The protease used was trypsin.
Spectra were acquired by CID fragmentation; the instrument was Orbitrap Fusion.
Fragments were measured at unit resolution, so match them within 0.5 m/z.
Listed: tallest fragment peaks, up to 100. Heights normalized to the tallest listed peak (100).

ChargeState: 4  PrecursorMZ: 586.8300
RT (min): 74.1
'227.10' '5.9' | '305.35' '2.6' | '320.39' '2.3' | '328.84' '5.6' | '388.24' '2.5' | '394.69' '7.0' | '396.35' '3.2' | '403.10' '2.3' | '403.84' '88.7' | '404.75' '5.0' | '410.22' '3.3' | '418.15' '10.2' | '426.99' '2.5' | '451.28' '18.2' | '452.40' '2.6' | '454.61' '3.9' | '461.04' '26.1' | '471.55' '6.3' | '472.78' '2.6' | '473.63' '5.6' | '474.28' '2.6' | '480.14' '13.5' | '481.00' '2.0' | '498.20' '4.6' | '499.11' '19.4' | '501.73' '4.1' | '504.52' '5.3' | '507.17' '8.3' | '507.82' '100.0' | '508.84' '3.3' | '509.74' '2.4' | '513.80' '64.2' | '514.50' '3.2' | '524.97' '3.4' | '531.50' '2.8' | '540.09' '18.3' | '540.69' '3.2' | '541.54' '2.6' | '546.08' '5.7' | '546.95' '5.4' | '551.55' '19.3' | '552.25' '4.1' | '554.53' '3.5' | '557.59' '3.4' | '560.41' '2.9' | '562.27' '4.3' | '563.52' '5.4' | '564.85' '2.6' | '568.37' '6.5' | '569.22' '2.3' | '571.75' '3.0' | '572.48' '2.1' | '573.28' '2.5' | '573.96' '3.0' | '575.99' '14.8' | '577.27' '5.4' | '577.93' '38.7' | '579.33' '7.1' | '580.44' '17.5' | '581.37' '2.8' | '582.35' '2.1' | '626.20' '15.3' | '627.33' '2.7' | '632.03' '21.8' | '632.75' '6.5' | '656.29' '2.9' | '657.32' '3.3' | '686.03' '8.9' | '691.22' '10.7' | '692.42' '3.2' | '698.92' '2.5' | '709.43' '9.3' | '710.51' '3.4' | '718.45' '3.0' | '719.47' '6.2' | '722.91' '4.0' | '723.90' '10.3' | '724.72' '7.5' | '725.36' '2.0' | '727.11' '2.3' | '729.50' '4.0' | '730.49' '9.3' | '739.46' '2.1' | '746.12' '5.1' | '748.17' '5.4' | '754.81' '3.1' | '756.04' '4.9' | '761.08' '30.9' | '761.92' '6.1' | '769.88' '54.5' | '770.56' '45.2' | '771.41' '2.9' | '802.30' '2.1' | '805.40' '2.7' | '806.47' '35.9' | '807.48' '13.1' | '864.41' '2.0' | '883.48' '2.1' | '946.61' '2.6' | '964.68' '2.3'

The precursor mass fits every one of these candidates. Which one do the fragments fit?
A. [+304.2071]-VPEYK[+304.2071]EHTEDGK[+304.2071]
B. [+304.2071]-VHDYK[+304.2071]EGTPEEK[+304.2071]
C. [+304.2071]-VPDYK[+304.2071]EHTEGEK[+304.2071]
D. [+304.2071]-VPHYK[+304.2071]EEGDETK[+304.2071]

B

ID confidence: near certain
Marked peaks:
y4(2+) 403.84
y1 451.28
y1 iso1 452.40
b6(3+) 461.04
b7(3+) 480.14
b8(3+) 513.80
y2 580.44
y2 iso1 581.37
b11(3+) 632.03
b3 656.29
b6(2+) 691.22
y3 709.43
y3 iso1 710.51
b8-18(2+) 761.08
b8(2+) 769.88
y4 806.47
y4 iso1 807.48